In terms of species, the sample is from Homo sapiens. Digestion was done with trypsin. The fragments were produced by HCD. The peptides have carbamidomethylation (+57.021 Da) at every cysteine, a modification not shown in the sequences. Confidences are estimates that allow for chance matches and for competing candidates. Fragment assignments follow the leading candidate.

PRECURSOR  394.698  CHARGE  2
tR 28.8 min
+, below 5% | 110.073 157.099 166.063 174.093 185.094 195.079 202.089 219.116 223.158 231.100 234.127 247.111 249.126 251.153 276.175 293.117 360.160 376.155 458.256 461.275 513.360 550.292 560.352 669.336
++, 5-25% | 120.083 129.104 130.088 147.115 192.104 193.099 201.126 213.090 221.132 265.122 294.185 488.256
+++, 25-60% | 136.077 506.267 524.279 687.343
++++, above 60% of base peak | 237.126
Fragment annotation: 147.115 y1 +K, 294.185 y2 +F, 524.279 y4 +ET, 687.343 y5 +Y, 265.122 b2 +TY, 129.104 y1-H2O, 130.088 y1-NH3, 276.175 y2-H2O, 506.267 y4-H2O, 669.336 y5-H2O, 247.111 b2-H2O, 376.155 b3-H2O, 237.126 a2, 213.090 int. ET-H2O, 221.132 int. TF-CO, 231.100 int. ET, 249.126 int. TF, 293.117 int. YE, 120.083 imm. F, 136.077 imm. Y
Candidate: TYETFK [fairly confident, 95%]
Theoretical neutral mass: 787.3752 Da; Protein match: Transcription factor p65 (RELA, Q04206); Residues: 305-310; Taxon: Homo sapiens; Measured neutral mass: 787.381 Da; Stretches of unproven order: E3-T4